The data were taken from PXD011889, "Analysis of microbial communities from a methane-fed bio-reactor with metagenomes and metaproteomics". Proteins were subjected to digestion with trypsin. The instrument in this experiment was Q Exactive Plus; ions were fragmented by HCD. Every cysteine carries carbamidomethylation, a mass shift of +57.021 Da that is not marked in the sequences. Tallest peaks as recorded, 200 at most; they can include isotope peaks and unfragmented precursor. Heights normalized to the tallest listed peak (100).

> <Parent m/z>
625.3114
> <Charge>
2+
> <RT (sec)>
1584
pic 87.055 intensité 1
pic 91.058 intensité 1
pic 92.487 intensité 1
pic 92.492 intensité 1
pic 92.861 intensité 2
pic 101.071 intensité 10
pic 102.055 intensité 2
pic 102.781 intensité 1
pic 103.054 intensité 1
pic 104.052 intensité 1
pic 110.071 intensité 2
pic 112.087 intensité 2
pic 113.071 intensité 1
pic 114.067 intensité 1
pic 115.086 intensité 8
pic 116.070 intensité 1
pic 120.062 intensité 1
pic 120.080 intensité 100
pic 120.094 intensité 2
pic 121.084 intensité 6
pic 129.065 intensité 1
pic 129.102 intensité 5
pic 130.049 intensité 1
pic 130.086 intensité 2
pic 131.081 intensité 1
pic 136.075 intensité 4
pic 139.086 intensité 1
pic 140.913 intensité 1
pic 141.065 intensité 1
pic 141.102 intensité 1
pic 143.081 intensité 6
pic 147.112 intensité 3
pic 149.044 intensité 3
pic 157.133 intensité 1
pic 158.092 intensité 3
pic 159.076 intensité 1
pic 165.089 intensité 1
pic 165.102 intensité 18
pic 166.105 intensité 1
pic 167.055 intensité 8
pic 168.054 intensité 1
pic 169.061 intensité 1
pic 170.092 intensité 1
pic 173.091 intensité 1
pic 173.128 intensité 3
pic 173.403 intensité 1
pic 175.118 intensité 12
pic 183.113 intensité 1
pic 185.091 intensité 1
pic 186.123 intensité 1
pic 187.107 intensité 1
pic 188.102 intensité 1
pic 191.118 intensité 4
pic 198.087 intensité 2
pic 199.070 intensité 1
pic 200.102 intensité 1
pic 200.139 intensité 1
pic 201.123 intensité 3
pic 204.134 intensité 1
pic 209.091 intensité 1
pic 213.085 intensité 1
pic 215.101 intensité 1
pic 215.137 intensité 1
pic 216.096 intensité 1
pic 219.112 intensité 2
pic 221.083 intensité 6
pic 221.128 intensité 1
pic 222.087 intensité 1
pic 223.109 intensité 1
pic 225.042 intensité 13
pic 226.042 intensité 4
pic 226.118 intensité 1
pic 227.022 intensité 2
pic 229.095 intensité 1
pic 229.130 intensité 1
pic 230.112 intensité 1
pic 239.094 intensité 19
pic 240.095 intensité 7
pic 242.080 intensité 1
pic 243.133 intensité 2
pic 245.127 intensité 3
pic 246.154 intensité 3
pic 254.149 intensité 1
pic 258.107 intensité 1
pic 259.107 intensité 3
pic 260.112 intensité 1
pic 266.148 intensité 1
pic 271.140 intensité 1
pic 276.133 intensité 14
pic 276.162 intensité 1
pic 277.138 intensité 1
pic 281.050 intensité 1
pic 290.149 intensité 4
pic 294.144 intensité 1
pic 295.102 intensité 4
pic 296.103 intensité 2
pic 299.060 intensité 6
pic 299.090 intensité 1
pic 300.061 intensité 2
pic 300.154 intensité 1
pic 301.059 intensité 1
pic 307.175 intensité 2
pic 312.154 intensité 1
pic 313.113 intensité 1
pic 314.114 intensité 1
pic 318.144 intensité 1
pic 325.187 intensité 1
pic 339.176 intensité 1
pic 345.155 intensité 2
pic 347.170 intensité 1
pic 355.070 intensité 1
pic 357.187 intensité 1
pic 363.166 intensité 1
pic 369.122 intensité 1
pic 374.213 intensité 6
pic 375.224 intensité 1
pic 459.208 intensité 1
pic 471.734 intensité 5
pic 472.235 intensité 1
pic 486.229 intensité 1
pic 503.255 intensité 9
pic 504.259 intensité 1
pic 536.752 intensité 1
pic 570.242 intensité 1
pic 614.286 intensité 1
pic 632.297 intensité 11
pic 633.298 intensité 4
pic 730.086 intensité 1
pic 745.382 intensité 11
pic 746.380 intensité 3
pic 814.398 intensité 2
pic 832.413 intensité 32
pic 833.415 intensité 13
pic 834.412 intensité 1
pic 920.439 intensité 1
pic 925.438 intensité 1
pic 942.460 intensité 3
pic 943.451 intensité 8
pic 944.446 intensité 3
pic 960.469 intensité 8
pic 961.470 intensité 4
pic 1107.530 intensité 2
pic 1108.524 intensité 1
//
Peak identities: 101.07 imm(Q), 102.06 imm(E), 112.09 imm(R-NH3), 115.09 a2, 120.08 imm(F), 121.08 imm(F) isotope, 143.08 b2, 158.09 y1-NH3, 173.13 int SL-CO, 175.12 y1, 183.11 int SL-H2O, 188.10 int QS-CO, 191.12 int AF-CO, 198.09 int QS-H2O, 200.10 int QA, 201.12 int SL, 215.14 int LE-CO, 216.10 int QS, 219.11 int AF, 229.13 y2-NH3, 230.11 int EQ-CO, 240.10 int EQ-H2O, 243.13 int LE, 246.15 y2, 258.11 int EQ, 276.13 int FQ, 277.14 int FQ isotope, 290.15 b3, 345.16 int FQS-H2O, 347.17 int AFQ, 357.19 y3-NH3, 363.17 int FQS, 374.21 y3, 459.21 int SLEE, 471.73 y8-H2O++, 472.24 y8-H2O++ isotope, 486.23 y4-NH3, 503.26 y4, 504.26 y4 isotope, 614.29 y5-H2O, 632.30 y5, 633.30 y5 isotope, 745.38 y6, 746.38 y6 isotope, 814.40 y7-H2O, 832.41 y7, 833.42 y7 isotope, 834.41 y7 2nd isotope, 942.46 y8-H2O, 943.45 y8-NH3, 944.45 y8-NH3 isotope, 960.47 y8, 961.47 y8 isotope, 1107.53 y9
What it could be:
- AAFQSLEEQAR 0.99
Mods: none; Formula: C53H84N16O19; Mass error: -1.3 ppm; Source protein: Polyhydroxyalkanoate synthesis repressor PhaR (phaR, A0ABX6EFH4); Precursor neutral mass: 1248.608 Da